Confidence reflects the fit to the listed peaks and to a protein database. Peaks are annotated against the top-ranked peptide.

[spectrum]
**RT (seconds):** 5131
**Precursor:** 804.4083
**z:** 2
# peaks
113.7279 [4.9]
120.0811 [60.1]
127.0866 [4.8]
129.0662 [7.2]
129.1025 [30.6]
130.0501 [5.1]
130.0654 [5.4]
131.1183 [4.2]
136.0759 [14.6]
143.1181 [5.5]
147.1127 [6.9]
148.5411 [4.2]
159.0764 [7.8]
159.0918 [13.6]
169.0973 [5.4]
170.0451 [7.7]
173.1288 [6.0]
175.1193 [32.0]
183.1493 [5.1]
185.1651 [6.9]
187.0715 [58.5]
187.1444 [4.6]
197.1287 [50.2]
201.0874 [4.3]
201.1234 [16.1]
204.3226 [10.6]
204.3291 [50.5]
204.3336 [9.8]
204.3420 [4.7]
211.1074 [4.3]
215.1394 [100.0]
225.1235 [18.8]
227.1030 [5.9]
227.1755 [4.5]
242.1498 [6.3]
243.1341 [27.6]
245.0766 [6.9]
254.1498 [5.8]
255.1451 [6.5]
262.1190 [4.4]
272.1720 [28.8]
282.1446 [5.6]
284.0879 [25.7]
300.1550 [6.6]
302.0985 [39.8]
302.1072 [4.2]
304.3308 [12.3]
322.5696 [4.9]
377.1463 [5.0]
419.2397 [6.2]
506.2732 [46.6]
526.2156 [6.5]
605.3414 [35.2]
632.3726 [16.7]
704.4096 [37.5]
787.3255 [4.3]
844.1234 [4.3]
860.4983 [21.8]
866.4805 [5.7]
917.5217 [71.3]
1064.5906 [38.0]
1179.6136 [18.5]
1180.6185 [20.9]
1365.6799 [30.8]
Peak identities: y1 at 175.12 | y2 at 272.17 | y3 at 419.24 | y4 at 506.27 | y5 at 605.34 | y6 at 704.41 | y8 at 860.50 | y9 at 917.52 | y10 at 1064.59 | y11 at 1179.61 | y13 at 1365.68 | b2 at 243.13 | b3 at 300.16 | y2-17 at 255.15 | b2-18 at 225.12 | b3-18 at 282.14 | b5-18 at 526.22 | b8-18 at 787.33 | a2 at 215.14 | int GE-28 at 159.08 | int GE at 187.07 | int ED at 245.08 | int FGG at 262.12 | int GED-18 at 284.09 | int GED at 302.10 | int DFGG at 377.15 | Imm-F at 120.08 | y11 M+1 at 1180.62
Likeliest peptide: EIGEDFGGVVVSFPR, near certain
PTMs: none; Elemental formula: C73H110N18O23; Mass error: +1.8 ppm; Cleavages seen: 12 of 14; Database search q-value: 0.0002

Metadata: The enzyme used for digestion was trypsin. What were the spectra measured on? Q Exactive.